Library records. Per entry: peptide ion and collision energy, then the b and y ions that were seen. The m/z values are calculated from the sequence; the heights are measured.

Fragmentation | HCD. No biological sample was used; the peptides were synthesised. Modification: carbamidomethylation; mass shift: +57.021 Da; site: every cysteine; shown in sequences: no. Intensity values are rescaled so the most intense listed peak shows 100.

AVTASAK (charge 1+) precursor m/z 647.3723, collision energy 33
| 147.113 | 75 | (y1)
| 171.113 | 24 | (b2)
| 218.150 | 35 | (y2)
| 272.160 | 39 | (b3)
| 305.182 | 100 | (y3)
| 343.198 | 21 | (b4)
| 376.219 | 61 | (y4)
| 430.230 | 24 | (b5)
| 477.267 | 93 | (y5)
| 501.267 | 15 | (b6)

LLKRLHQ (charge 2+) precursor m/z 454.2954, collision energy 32
| 147.076 | 49 | (y1)
| 227.175 | 10 | (b2)
| 284.135 | 17 | (y2)
| 341.211 | 16 | (y5^2+)
| 381.261 | 55 | (b6^2+)
| 397.753 | 44 | (y6^2+)
| 511.371 | 16 | (b4)
| 553.320 | 22 | (y4)
| 624.456 | 10 | (b5)
| 681.415 | 100 | (y5)
| 761.514 | 40 | (b6)
| 794.500 | 34 | (y6)

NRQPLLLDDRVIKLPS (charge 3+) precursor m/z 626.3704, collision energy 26
| 203.103 | 100 | (y2)
| 316.187 | 8 | (y3)
| 464.285 | 33 | (y8^2+)
| 781.462 | 25 | (b13^2+)
| 838.004 | 83 | (b14^2+)
| 950.542 | 8 | (b8)